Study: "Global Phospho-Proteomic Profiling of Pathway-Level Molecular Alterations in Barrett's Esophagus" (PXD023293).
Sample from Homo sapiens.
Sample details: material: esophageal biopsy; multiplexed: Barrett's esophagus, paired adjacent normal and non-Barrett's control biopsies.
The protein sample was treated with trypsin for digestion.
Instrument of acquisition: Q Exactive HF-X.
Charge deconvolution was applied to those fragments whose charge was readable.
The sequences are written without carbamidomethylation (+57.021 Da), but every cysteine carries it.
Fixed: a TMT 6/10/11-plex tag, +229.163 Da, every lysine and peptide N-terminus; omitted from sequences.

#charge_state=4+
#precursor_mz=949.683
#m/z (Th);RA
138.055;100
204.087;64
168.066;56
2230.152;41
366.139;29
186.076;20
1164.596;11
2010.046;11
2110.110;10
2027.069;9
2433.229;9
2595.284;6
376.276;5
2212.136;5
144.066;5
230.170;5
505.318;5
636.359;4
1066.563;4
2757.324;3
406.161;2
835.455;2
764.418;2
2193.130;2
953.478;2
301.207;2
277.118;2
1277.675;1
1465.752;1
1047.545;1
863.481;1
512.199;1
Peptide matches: {"AFN[Glycan:HexNAc4Hex5Fuc1]STLPTMAQMEK": 0.90}
PTMs: an N-glycan of composition HexNAc4Hex5Fuc1 on N3
Calculated monoisotopic mass: 3794.7028 Da
Intensity explained: 91%
Backbone bonds with an ion: 9 of 13
From protein: CD44 antigen (CD44, P16070)
Residues: 55-68
Neutral mass: 3794.703 Da
Order not shown by the fragments: F2-N3, S4-T5, P7-M9
Ion assignments: 138.055 HexNAc fragment, 144.066 HexNAc fragment, 168.066 HexNAc-2H2O, 186.076 HexNAc-H2O, 204.087 HexNAc, 230.170 tag ion, 301.207 b1, 366.139 HexHexNAc, 376.276 y1, 505.318 y2, 512.199 HexHexNAcFuc, 636.359 y3, 764.418 y4, 835.455 y5, 863.481 b6, 1164.596 y8, 1277.675 y9, 1465.752 y11, 2027.069 Y0, 2230.152 Y1, 2433.229 Y2, 2595.284 Y3, 2757.324 Y4